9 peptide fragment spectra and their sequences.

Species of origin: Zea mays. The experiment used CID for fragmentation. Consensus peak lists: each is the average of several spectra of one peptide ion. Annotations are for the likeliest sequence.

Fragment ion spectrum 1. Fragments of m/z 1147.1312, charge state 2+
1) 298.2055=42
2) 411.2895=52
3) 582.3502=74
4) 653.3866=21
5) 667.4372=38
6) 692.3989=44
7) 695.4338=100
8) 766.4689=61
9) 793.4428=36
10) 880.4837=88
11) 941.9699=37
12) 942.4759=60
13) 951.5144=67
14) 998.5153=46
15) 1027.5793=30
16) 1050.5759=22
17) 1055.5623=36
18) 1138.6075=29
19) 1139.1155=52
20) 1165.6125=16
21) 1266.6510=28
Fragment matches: [(692.3989, "y6"), (793.4428, "y7"), (880.4837, "y8"), (951.5144, "y9"), (1050.5759, "y10"), (1165.6125, "y11"), (1266.6510, "y12"), (941.9699, "y19(2+)"), (998.5153, "y20(2+)"), (298.2055, "b3"), (411.2895, "b4"), (582.3502, "b7"), (695.4338, "b8"), (766.4689, "b9"), (1027.5793, "b11"), (667.4372, "a8"), (1138.6075, "parent-NH3(2+)"), (942.4759, "y19(2+) M+1"), (1139.1155, "parent-NH3(2+) M+1")]
What it could be:
- ALLIGGGIANFTDVASTFSGIIR (0.99)
Mods: none
Formula: C104H169N27O31
Bonds covered: 12 of 22

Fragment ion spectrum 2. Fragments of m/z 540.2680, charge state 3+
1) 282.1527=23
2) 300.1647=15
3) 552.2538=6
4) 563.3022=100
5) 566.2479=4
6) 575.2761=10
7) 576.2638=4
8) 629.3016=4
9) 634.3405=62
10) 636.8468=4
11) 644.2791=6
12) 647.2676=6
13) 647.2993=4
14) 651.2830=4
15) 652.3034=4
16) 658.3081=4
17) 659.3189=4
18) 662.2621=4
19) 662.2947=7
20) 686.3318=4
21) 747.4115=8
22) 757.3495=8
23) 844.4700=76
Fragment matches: [(563.3022, "y5"), (282.1527, "y5(2+)"), (634.3405, "y6"), (747.4115, "y7"), (844.4700, "y8"), (300.1647, "b3"), (647.2676, "b6"), (757.3495, "b7-H2O")]
What it could be:
- (ac)-ASVAEM(ox)QPLAPAGYR (0.90)
Mods: acetylation on the N-terminus and oxidation on M6
Formula: C70H111N19O23S
Bonds covered: 6 of 14

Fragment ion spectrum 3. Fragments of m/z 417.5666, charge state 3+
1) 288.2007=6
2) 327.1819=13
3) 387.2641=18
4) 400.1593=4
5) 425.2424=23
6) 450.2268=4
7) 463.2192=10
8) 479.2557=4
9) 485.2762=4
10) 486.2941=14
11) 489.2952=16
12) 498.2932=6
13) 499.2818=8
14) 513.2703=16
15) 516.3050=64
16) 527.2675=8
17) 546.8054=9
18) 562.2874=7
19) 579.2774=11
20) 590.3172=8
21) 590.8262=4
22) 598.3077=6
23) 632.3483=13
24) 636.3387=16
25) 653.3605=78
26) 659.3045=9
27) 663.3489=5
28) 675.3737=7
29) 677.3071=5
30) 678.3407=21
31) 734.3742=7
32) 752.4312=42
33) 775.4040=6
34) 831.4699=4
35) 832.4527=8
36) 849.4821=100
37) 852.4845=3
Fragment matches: [(288.2007, "y2"), (387.2641, "y3"), (516.3050, "y4"), (653.3605, "y5"), (327.1819, "y5(2+)"), (752.4312, "y6"), (849.4821, "y7"), (425.2424, "y7(2+)"), (489.2952, "y8(2+)"), (546.8054, "y9(2+)"), (590.3172, "y10(2+)"), (598.3077, "b6"), (498.2932, "y4-H2O"), (499.2818, "y4-NH3"), (636.3387, "y5-NH3"), (831.4699, "y7-H2O"), (832.4527, "y7-NH3"), (463.2192, "internal PVHE"), (479.2557, "internal HEVI"), (562.2874, "internal PVHEV"), (675.3737, "internal PVHEVI"), (590.8262, "y10(2+) M+1")]
What it could be:
- ASDKPVHEVIR (0.99)
Mods: none
Formula: C54H91N17O17
Bonds covered: 9 of 10

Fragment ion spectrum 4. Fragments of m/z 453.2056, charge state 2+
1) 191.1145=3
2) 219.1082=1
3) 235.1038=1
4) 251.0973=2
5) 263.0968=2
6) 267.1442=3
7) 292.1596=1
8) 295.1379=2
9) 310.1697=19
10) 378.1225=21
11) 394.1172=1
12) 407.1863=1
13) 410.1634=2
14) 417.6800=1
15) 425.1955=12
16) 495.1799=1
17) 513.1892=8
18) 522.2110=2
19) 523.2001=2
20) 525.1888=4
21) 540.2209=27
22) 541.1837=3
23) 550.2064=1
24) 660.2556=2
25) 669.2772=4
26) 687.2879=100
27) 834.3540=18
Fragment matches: [(310.1697, "y2"), (425.1955, "y3"), (540.2209, "y4"), (687.2879, "y5"), (834.3540, "y6"), (417.6800, "y6(2+)"), (219.1082, "b2"), (292.1596, "y2-H2O"), (407.1863, "y3-H2O"), (522.2110, "y4-H2O"), (523.2001, "y4-NH3"), (669.2772, "y5-H2O"), (191.1145, "a2"), (235.1038, "internal FD-CO"), (263.0968, "internal FD"), (267.1442, "internal FF-CO"), (295.1379, "internal FF"), (378.1225, "internal FDD"), (394.1172, "internal DDY"), (410.1634, "internal FFD"), (525.1888, "internal FFDD"), (541.1837, "internal FDDY")]
What it could be:
- AFFDDYK (0.99)
Mods: none
Formula: C44H56N8O13
Bonds covered: 5 of 6

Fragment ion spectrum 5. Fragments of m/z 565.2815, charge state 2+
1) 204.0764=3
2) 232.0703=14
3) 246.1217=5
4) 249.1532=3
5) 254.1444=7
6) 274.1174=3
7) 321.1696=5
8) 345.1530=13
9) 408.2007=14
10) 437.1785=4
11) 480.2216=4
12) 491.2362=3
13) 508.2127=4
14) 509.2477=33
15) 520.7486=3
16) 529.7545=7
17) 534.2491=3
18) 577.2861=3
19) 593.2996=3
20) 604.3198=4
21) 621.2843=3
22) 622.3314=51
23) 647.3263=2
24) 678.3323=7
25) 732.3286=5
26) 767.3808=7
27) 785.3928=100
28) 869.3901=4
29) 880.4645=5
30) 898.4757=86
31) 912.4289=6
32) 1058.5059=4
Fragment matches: [(321.1696, "y3"), (408.2007, "y4"), (509.2477, "y5"), (622.3314, "y6"), (785.3928, "y7"), (898.4757, "y8"), (1058.5059, "y9"), (529.7545, "y9(2+)"), (232.0703, "b2"), (345.1530, "b3"), (508.2127, "b4"), (621.2843, "b5"), (491.2362, "y5-H2O"), (246.1217, "y5-H2O(2+)"), (604.3198, "y6-H2O"), (767.3808, "y7-H2O"), (880.4645, "y8-H2O"), (520.7486, "y9-H2O(2+)"), (204.0764, "a2"), (480.2216, "a4"), (593.2996, "a5"), (274.1174, "internal C(cam)L"), (437.1785, "internal C(cam)LY")]
What it could be:
- AC(cam)LYLTSSSK (0.99)
Mods: carbamidomethylation on C2
Formula: C48H80N12O17S
Bonds covered: 7 of 9

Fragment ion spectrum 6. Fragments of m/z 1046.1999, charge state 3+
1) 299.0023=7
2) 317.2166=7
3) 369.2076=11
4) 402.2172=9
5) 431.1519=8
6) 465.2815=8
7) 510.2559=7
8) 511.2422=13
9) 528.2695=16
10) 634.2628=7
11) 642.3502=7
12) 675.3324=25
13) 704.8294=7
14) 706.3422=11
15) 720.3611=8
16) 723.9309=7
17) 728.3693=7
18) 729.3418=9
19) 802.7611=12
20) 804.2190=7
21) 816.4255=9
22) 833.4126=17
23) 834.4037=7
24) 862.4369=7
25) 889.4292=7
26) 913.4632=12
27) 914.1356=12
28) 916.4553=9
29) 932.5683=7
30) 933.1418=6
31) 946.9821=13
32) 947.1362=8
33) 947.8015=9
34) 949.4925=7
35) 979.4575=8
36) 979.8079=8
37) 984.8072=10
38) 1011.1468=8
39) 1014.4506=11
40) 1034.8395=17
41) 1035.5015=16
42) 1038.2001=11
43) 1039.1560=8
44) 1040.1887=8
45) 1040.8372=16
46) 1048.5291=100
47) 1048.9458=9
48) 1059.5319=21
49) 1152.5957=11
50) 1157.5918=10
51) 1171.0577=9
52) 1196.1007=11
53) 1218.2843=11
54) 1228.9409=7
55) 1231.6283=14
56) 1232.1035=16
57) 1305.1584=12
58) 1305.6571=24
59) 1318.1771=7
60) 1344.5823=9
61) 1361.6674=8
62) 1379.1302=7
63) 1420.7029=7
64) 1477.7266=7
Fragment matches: [(317.2166, "y3"), (1157.5918, "y10"), (704.8294, "y12(2+)"), (889.4292, "y15(2+)"), (1059.5319, "y18(2+)"), (1152.5957, "y19(2+)"), (1196.1007, "y20(2+)"), (1231.6283, "y21(2+)"), (1305.1584, "y22(2+)"), (984.8072, "y25(3+)"), (528.2695, "b5"), (675.3324, "b6"), (833.4126, "b8"), (816.4255, "y14-H2O(2+)"), (510.2559, "b5-H2O"), (511.2422, "b5-NH3"), (728.3693, "b7-H2O"), (729.3418, "b7-NH3"), (1040.1887, "parent-H2O(3+)"), (431.1519, "internal WED"), (834.4037, "b8 M+1"), (1305.6571, "y22(2+) M+1")]
What it could be:
- ALNTQFASWVQLQLQNHPAELWEDGLK (0.90)
Mods: none
Formula: C143H214N38O42
Bonds covered: 10 of 26

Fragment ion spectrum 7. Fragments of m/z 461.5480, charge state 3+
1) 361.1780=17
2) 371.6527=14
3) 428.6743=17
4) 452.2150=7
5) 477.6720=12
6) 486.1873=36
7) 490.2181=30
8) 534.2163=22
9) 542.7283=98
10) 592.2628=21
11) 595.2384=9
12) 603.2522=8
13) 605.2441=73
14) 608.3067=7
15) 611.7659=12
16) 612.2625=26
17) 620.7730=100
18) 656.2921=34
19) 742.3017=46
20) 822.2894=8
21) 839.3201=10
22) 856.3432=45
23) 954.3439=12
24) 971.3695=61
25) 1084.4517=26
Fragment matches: [(361.1780, "y3"), (490.2181, "y4"), (605.2441, "y5"), (742.3017, "y6"), (371.6527, "y6(2+)"), (856.3432, "y7"), (428.6743, "y7(2+)"), (971.3695, "y8"), (486.1873, "y8(2+)"), (1084.4517, "y9"), (542.7283, "y9(2+)"), (592.2628, "y10(2+)"), (620.7730, "y11(2+)"), (656.2921, "y12(2+)"), (839.3201, "y7-NH3"), (954.3439, "y8-NH3"), (477.6720, "y8-NH3(2+)"), (534.2163, "y9-NH3(2+)"), (611.7659, "y11-H2O(2+)"), (612.2625, "y11-NH3(2+)")]
What it could be:
- AAGVLDNHDEGER (0.99)
Mods: none
Formula: C55H87N19O23
Bonds covered: 10 of 12

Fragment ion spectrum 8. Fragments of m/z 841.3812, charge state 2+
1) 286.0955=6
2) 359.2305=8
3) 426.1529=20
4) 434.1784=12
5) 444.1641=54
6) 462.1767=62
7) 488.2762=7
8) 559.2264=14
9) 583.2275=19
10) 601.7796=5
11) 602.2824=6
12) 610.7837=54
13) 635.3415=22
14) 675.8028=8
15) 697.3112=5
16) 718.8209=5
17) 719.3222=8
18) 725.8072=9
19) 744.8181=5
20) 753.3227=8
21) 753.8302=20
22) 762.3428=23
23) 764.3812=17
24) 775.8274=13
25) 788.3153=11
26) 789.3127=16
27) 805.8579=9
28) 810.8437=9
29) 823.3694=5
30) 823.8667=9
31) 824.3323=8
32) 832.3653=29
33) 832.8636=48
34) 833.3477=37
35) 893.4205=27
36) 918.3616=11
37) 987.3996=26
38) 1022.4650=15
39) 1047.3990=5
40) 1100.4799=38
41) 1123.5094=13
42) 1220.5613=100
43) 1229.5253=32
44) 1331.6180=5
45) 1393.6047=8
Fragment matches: [(359.2305, "y3"), (488.2762, "y4"), (635.3415, "y5"), (764.3812, "y6"), (893.4205, "y7"), (1022.4650, "y8"), (1123.5094, "y9"), (1220.5613, "y10"), (610.7837, "y10(2+)"), (718.8209, "y12(2+)"), (762.3428, "y13(2+)"), (805.8579, "y14(2+)"), (462.1767, "b5"), (559.2264, "b6"), (789.3127, "b8"), (918.3616, "b9"), (1047.3990, "b10"), (601.7796, "y10-H2O(2+)"), (753.3227, "y13-H2O(2+)"), (753.8302, "y13-NH3(2+)"), (444.1641, "b5-H2O"), (434.1784, "a5"), (832.3653, "parent-H2O(2+)"), (832.8636, "parent-NH3(2+)"), (602.2824, "y10-H2O(2+) M+1"), (719.3222, "y12(2+) M+1")]
What it could be:
- ASSSEPTEEEFELAR (0.99)
Mods: none
Formula: C70H108N18O30
Bonds covered: 11 of 14

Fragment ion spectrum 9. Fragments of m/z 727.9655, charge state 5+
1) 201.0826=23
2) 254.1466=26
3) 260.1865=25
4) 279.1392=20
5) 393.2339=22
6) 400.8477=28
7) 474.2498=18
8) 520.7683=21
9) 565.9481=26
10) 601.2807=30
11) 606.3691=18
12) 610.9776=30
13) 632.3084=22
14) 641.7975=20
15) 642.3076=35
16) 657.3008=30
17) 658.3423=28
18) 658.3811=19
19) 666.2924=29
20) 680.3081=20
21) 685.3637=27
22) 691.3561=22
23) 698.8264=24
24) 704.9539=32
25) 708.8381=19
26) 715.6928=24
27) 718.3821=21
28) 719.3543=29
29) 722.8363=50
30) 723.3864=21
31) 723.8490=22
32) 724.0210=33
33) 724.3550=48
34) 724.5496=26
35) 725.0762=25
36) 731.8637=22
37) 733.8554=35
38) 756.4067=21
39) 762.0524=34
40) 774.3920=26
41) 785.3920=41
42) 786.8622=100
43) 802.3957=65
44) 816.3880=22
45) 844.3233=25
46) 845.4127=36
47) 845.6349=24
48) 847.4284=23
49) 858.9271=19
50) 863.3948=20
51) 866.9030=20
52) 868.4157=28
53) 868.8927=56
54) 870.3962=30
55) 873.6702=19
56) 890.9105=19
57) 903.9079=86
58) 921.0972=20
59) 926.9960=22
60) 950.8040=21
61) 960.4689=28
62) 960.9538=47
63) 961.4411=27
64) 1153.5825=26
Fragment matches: [(260.1865, "y2"), (474.2498, "y8(2+)"), (641.7975, "y11(2+)"), (733.8554, "y13(2+)"), (802.3957, "y14(2+)"), (858.9271, "y15(2+)"), (704.9539, "y31(5+)"), (718.3821, "b6"), (520.7683, "b10(2+)"), (400.8477, "b11(3+)"), (666.2924, "b12(2+)"), (722.8363, "b13(2+)"), (786.8622, "b14(2+)"), (868.4157, "b15(2+)"), (903.9079, "b16(2+)"), (960.4689, "b17(2+)"), (724.0210, "b19(3+)"), (785.3920, "b21(3+)"), (657.3008, "b12-H2O(2+)"), (724.3550, "parent-H2O(5+)"), (724.5496, "parent-NH3(5+)")]
What it could be:
- DRFVLSAGHGC(cam)MLQYALLHLAGYDSVKEEDLK (0.90)
Mods: carbamidomethylation on C11
Formula: C161H251N43O49S2
Bonds covered: 15 of 31